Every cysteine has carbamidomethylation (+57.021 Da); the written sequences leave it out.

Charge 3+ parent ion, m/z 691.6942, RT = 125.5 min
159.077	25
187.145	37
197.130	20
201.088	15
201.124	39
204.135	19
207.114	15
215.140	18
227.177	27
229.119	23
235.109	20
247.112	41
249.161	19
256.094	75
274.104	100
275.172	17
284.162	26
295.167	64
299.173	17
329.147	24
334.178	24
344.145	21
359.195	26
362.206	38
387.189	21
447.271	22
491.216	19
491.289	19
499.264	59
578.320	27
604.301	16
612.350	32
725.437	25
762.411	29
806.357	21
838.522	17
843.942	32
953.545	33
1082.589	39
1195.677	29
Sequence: ASDLYAEQLEDLLIHSAGK (almost certain)
Modified residues: none
Chemical formula: C91H145N23O32
Calculated monoisotopic mass: 2072.0426 Da
Share of listed intensity explained: 66%
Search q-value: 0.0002
Protein: Alanine--glyoxylate aminotransferase 2, mitochondrial (NEMVEDRAFT_v1g214753, A7SMZ4)
Residues: 214-232
Precursor neutral mass: 2072.061 Da
Labelled peaks: b3+ = 274.104, b3-H2O+ = 256.094, y5+ = 499.264, y10+ = 1082.589, internal DL-CO = 201.124, y4+ = 362.206, y9+ = 953.545, y6+ = 612.350, y15++ = 843.942, y14++ = 762.411, y11+ = 1195.677, internal LL = 227.177, a4+ = 359.195, y7+ = 725.437, b2+ = 159.077, internal AEQ = 329.147, internal DL = 229.119, b4+ = 387.189, internal YA = 235.109, y2+ = 204.135, y3+ = 275.172, y8+ = 838.522, internal AE = 201.088, internal YA-CO = 207.114

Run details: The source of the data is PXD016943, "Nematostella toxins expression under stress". Sampled organism(s): Nematostella vectensis. Three female polyps per tube frozen in liquid nitrogen, lysed in 8 M urea/400 mM ammonium bicarbonate, centrifuged, BCA assay; 10 µg protein analysed by LC-MS/MS on Q Exactive Plus, label-free quantification, technical triplicates. Conditions of this sample: material: whole polyps (3 females pooled); strain: North Carolina population; treatment: control (20 °C, normal conditions). Enzyme used for proteolysis: trypsin. Fragmentation used: HCD.